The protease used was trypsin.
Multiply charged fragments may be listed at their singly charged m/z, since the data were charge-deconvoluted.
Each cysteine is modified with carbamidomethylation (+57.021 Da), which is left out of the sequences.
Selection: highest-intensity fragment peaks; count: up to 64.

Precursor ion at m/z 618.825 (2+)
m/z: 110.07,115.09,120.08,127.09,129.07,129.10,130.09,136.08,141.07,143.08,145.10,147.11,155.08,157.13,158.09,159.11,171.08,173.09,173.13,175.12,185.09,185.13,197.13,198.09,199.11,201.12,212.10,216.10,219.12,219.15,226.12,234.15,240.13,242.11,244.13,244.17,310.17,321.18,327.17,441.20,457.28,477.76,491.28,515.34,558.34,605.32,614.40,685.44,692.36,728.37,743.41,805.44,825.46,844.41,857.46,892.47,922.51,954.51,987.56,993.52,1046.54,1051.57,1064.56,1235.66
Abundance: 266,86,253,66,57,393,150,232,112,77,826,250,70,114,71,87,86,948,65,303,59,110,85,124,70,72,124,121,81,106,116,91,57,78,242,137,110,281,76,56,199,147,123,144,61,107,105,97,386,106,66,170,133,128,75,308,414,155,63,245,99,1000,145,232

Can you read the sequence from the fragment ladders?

The precursor appears at m/z 618.825 with charge 2+; its neutral mass is 1235.635 Da.

From a start of water plus a proton (19.018), the y ions read from the C-terminal end:
y1 147.11: +128.09 = K
y2 234.15: +87.04 = S
y3 321.18: +87.03 = S
y5 491.28: +170.10 = a gap that fits A + V, or G + L/I (order open)
y6 605.32: +114.04 = N
y7 692.36: +87.04 = S
y8 805.44: +113.08 = L/I
y9 892.47: +87.03 = S
y10 993.52: +101.05 = T
y11 1064.56: +71.04 = A
What remains between the final y ion and the whole peptide (MH+)? 172.08 = a gap that fits A + T (order open)

b ions in order from the N-terminus, measured from a proton (1.007):
b2 173.09: +172.08 = a gap that fits A + T (order open)
b3 244.13: +71.04 = A

Combined: [gap 172.08]ATSLSN[gap 170.10]SSK. These steps give only the mass of each gap. Each L may be isoleucine.

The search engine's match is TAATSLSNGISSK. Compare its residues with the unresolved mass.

TA accounts for the 172.08 gap (calc. 172.085).
GI accounts for the 170.10 gap (calc. 170.106).
Calculated mass 1235.636 Da; observed 1235.635 Da.

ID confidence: 99%
Fragment assignments:
- 115.09: int AA-CO
- 129.10: y1-H2O
- 130.09: y1-NH3
- 143.08: int AA
- 145.10: a2
- 147.11: y1
- 155.08: b2-H2O
- 173.09: b2
- 173.13: int SL-CO
- 201.12: int SL
- 226.12: b3-H2O
- 234.15: y2
- 244.13: b3
- 321.18: y3
- 327.17: b4-H2O
- 491.28: y5
- 605.32: y6
- 692.36: y7
- 805.44: y8
- 892.47: y9
- 993.52: y10
- 1046.54: y11-H2O
- 1064.56: y11